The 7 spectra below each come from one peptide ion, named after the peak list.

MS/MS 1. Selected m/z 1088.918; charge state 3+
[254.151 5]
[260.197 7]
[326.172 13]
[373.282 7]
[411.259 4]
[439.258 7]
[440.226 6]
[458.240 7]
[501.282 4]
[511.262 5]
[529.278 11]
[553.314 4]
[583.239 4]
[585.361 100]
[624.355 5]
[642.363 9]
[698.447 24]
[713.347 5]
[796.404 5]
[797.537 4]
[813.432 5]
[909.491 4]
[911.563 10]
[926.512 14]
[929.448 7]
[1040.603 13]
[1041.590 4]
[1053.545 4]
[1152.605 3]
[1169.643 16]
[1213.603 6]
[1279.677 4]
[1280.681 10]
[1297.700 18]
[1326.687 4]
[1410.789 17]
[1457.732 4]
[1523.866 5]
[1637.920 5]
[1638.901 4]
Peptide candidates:
  ASLWALGNIGSSNWGLNLLQEENVIPDILK, probability 0.99
PTMs: none | Chemical formula: C148H234N38O45 | Source protein: Rapamycin-insensitive companion of mTOR (RICTOR, Q6R327) | Location: 925-954 | Protein's organism: Homo sapiens
Annotated peaks:
[254.151 5] (b3-H2O)
[260.197 7] (y2)
[326.172 13] (internal IPD)
[373.282 7] (y3)
[411.259 4] (?)
[439.258 7] (internal IPDI)
[440.226 6] (b4-H2O)
[458.240 7] (b4)
[501.282 4] (a5)
[511.262 5] (b5-H2O)
[529.278 11] (b5)
[553.314 4] (?)
[583.239 4] (?)
[585.361 100] (y5)
[624.355 5] (b6-H2O)
[642.363 9] (b6)
[698.447 24] (y6)
[713.347 5] (?)
[796.404 5] (b8-NH3)
[797.537 4] (?)
[813.432 5] (b8)
[909.491 4] (b9-NH3)
[911.563 10] (y8)
[926.512 14] (b9)
[929.448 7] (?)
[1040.603 13] (y9)
[1041.590 4] (?)
[1053.545 4] (b11-NH3)
[1152.605 3] (?)
[1169.643 16] (y10)
[1213.603 6] (?)
[1279.677 4] (?)
[1280.681 10] (y11-NH3)
[1297.700 18] (y11)
[1326.687 4] (?)
[1410.789 17] (y12)
[1457.732 4] (b14)
[1523.866 5] (y13)
[1637.920 5] (y14)
[1638.901 4] (?)

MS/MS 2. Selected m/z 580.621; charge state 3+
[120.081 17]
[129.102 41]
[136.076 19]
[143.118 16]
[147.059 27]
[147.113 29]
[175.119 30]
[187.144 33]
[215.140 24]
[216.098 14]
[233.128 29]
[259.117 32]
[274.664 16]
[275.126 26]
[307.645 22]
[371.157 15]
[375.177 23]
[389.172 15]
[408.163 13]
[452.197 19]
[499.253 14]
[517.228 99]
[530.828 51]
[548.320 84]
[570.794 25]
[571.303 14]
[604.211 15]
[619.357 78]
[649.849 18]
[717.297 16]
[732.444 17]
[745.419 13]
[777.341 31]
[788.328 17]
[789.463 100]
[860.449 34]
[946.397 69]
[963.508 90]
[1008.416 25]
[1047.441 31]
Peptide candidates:
  HHNQPYC[Propionamide]GIAPYIR, probability 0.99
PTMs: propionamide on C7 | Chemical formula: C78H114N24O20S | Source protein: U1 small nuclear ribonucleoprotein 70 kDa (SNRNP70, P08621) | Location: 33-46 | Protein's organism: Homo sapiens
Annotated peaks:
[120.081 17] (?)
[129.102 41] (?)
[136.076 19] (Imm-Y)
[143.118 16] (?)
[147.059 27] (?)
[147.113 29] (?)
[175.119 30] (y1)
[187.144 33] (?)
[215.140 24] (?)
[216.098 14] (?)
[233.128 29] (?)
[259.117 32] (b4++)
[274.664 16] (y4++)
[275.126 26] (b2)
[307.645 22] (b5++)
[371.157 15] (b3-H2O)
[375.177 23] (?)
[389.172 15] (b3)
[408.163 13] (?)
[452.197 19] (?)
[499.253 14] (?)
[517.228 99] (b4)
[530.828 51] (?)
[548.320 84] (y4)
[570.794 25] (?)
[571.303 14] (?)
[604.211 15] (?)
[619.357 78] (y5)
[649.849 18] (?)
[717.297 16] (?)
[732.444 17] (y6)
[745.419 13] (?)
[777.341 31] (b6)
[788.328 17] (?)
[789.463 100] (y7)
[860.449 34] (?)
[946.397 69] (?)
[963.508 90] (y8)
[1008.416 25] (b8)
[1047.441 31] (?)

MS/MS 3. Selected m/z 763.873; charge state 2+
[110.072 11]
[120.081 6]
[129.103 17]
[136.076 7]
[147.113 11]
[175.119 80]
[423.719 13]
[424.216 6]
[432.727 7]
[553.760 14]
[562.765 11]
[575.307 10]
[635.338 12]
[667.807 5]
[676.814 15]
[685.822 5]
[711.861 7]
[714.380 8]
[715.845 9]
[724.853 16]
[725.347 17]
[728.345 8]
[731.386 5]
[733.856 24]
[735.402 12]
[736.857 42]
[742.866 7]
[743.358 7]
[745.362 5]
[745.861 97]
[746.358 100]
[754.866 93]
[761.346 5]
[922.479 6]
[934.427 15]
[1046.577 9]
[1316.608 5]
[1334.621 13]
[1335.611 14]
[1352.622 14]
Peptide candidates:
  GVIDYDRDRFDR, probability 0.90
PTMs: none | Chemical formula: C65H99N21O22 | Source protein: YLP motif-containing protein 1 (YLPM1, P49750) | Location: 1724-1735 | Protein's organism: Homo sapiens
Annotated peaks:
[110.072 11] (?)
[120.081 6] (Imm-F)
[129.103 17] (a2)
[136.076 7] (Imm-Y)
[147.113 11] (?)
[175.119 80] (y1)
[423.719 13] (y6-H2O++)
[424.216 6] (y6-NH3++)
[432.727 7] (y6++)
[553.760 14] (?)
[562.765 11] (y8-H2O++)
[575.307 10] (y4-H2O)
[635.338 12] (?)
[667.807 5] (b11-H2O++)
[676.814 15] (b11++)
[685.822 5] (y10++)
[711.861 7] (?)
[714.380 8] (?)
[715.845 9] (?)
[724.853 16] (?)
[725.347 17] (?)
[728.345 8] (?)
[731.386 5] (?)
[733.856 24] (?)
[735.402 12] (?)
[736.857 42] (?)
[742.866 7] (?)
[743.358 7] (?)
[745.362 5] (?)
[745.861 97] (?)
[746.358 100] (?)
[754.866 93] (prec-H2O++)
[761.346 5] (?)
[922.479 6] (?)
[934.427 15] (b8)
[1046.577 9] (?)
[1316.608 5] (?)
[1334.621 13] (b11-H2O)
[1335.611 14] (?)
[1352.622 14] (b11)

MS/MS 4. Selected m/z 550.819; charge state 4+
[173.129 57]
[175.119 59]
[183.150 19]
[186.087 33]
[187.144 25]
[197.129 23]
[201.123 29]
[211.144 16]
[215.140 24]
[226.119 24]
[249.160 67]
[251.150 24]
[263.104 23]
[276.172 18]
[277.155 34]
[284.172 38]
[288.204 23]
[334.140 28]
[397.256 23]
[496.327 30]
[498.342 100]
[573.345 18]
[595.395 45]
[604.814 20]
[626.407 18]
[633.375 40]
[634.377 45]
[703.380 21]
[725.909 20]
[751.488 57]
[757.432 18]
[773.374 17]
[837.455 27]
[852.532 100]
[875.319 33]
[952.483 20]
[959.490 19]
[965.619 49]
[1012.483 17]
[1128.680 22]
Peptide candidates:
  FKIEANAGQLYLTGVVVLHK, probability 0.99
PTMs: none | Chemical formula: C103H166N26O27 | Source protein: U4/U6 small nuclear ribonucleoprotein Prp3 (PRPF3, O43395) | Location: 558-577 | Protein's organism: Homo sapiens
Annotated peaks:
[173.129 57] (?)
[175.119 59] (?)
[183.150 19] (?)
[186.087 33] (?)
[187.144 25] (?)
[197.129 23] (?)
[201.123 29] (?)
[211.144 16] (?)
[215.140 24] (?)
[226.119 24] (?)
[249.160 67] (?)
[251.150 24] (?)
[263.104 23] (?)
[276.172 18] (b2)
[277.155 34] (?)
[284.172 38] (y2)
[288.204 23] (?)
[334.140 28] (?)
[397.256 23] (y3)
[496.327 30] (y4)
[498.342 100] (?)
[573.345 18] (?)
[595.395 45] (y5)
[604.814 20] (?)
[626.407 18] (?)
[633.375 40] (?)
[634.377 45] (?)
[703.380 21] (b6)
[725.909 20] (?)
[751.488 57] (y7)
[757.432 18] (?)
[773.374 17] (?)
[837.455 27] (?)
[852.532 100] (y8)
[875.319 33] (?)
[952.483 20] (?)
[959.490 19] (b9)
[965.619 49] (y9)
[1012.483 17] (?)
[1128.680 22] (y10)

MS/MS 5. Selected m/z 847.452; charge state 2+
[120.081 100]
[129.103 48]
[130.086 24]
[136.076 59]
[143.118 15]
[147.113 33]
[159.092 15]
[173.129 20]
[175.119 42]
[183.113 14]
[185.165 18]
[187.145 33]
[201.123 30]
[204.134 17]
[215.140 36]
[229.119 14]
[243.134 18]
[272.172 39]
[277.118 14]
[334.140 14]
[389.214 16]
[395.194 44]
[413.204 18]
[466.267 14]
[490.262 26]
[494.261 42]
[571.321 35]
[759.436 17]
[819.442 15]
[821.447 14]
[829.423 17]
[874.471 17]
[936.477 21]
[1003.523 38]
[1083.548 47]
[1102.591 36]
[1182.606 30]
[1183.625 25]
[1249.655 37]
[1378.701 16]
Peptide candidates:
  [Gln->pyro-Glu]-QTLSVVFDAFITGQGK, probability 0.90
PTMs: cyclisation to pyroglutamate on the N-terminus | Chemical formula: C78H120N18O24 | Source protein: GPI-anchor transamidase component PIGT (PIGT, Q969N2) | Location: 240-255 | Protein's organism: Homo sapiens
Annotated peaks:
[120.081 100] (Imm-F)
[129.103 48] (y1-H2O)
[130.086 24] (y1-NH3)
[136.076 59] (?)
[143.118 15] (?)
[147.113 33] (y1)
[159.092 15] (?)
[173.129 20] (?)
[175.119 42] (?)
[183.113 14] (?)
[185.165 18] (?)
[187.145 33] (?)
[201.123 30] (?)
[204.134 17] (y2)
[215.140 36] (?)
[229.119 14] (?)
[243.134 18] (?)
[272.172 39] (?)
[277.118 14] (?)
[334.140 14] (internal FDA)
[389.214 16] (y4)
[395.194 44] (b4-H2O)
[413.204 18] (b4)
[466.267 14] (?)
[490.262 26] (y5)
[494.261 42] (b5-H2O)
[571.321 35] (?)
[759.436 17] (?)
[819.442 15] (?)
[821.447 14] (y8)
[829.423 17] (?)
[874.471 17] (?)
[936.477 21] (y9)
[1003.523 38] (?)
[1083.548 47] (y10)
[1102.591 36] (?)
[1182.606 30] (y11)
[1183.625 25] (?)
[1249.655 37] (?)
[1378.701 16] (?)

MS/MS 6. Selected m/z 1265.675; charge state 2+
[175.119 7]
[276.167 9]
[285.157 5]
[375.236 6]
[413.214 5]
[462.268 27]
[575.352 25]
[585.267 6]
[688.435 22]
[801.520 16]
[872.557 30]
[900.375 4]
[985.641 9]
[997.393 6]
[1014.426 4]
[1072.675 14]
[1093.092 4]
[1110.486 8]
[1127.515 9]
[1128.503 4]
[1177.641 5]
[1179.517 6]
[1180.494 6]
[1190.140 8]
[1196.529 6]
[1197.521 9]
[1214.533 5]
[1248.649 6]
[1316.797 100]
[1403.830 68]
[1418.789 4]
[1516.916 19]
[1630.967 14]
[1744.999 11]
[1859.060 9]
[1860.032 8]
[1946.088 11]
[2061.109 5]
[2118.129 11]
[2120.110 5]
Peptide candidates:
  VGQQGDSNNNLSPFSIALLLSVTR, probability 0.99
PTMs: none | Chemical formula: C109H180N32O37 | Source protein: Fanconi anemia group I protein (FANCI, Q9NVI1) | Location: 295-318 | Protein's organism: Homo sapiens
Annotated peaks:
[175.119 7] (y1)
[276.167 9] (y2)
[285.157 5] (b3)
[375.236 6] (y3)
[413.214 5] (b4)
[462.268 27] (y4)
[575.352 25] (y5)
[585.267 6] (b6)
[688.435 22] (y6)
[801.520 16] (y7)
[872.557 30] (y8)
[900.375 4] (b9)
[985.641 9] (y9)
[997.393 6] (b10-NH3)
[1014.426 4] (b10)
[1072.675 14] (y10)
[1093.092 4] (?)
[1110.486 8] (b11-NH3)
[1127.515 9] (b11)
[1128.503 4] (?)
[1177.641 5] (?)
[1179.517 6] (?)
[1180.494 6] (?)
[1190.140 8] (?)
[1196.529 6] (b12-H2O)
[1197.521 9] (b12-NH3)
[1214.533 5] (b12)
[1248.649 6] (?)
[1316.797 100] (y12)
[1403.830 68] (y13)
[1418.789 4] (?)
[1516.916 19] (y14)
[1630.967 14] (y15)
[1744.999 11] (y16)
[1859.060 9] (y17)
[1860.032 8] (?)
[1946.088 11] (y18)
[2061.109 5] (y19)
[2118.129 11] (y20)
[2120.110 5] (?)

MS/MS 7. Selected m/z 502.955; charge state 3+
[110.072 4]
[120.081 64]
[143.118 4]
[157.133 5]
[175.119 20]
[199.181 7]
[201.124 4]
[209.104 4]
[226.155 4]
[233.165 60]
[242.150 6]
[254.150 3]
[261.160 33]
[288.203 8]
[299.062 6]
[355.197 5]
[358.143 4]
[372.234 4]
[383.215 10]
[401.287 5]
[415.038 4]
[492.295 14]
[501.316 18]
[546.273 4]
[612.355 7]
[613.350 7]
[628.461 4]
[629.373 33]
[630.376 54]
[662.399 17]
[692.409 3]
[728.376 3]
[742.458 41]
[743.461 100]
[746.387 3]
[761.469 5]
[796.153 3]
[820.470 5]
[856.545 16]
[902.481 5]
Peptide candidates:
  LREM[Oxidation]LSVGLGFLR, probability 0.99
PTMs: oxidation on M4 | Chemical formula: C67H115N19O18S | Source protein: Protein LYRIC (MTDH, Q86UE4) | Location: 21-33 | Protein's organism: Homo sapiens
Annotated peaks:
[110.072 4] (?)
[120.081 64] (Imm-F)
[143.118 4] (?)
[157.133 5] (?)
[175.119 20] (y1)
[199.181 7] (?)
[201.124 4] (?)
[209.104 4] (?)
[226.155 4] (?)
[233.165 60] (?)
[242.150 6] (?)
[254.150 3] (?)
[261.160 33] (?)
[288.203 8] (y2)
[299.062 6] (?)
[355.197 5] (?)
[358.143 4] (?)
[372.234 4] (?)
[383.215 10] (?)
[401.287 5] (?)
[415.038 4] (?)
[492.295 14] (y4)
[501.316 18] (?)
[546.273 4] (b4)
[612.355 7] (?)
[613.350 7] (?)
[628.461 4] (?)
[629.373 33] (?)
[630.376 54] (?)
[662.399 17] (y6)
[692.409 3] (?)
[728.376 3] (b6-H2O)
[742.458 41] (?)
[743.461 100] (?)
[746.387 3] (b6)
[761.469 5] (y7)
[796.153 3] (?)
[820.470 5] (?)
[856.545 16] (?)
[902.481 5] (b8)

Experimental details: The specimen is from Homo sapiens. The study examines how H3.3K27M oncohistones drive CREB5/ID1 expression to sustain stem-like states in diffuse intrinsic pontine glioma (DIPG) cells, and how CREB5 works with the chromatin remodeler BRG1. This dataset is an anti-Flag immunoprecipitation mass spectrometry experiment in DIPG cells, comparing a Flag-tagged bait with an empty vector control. enzyme=trypsin. Instrument: Q Exactive HF; fragmentation: HCD.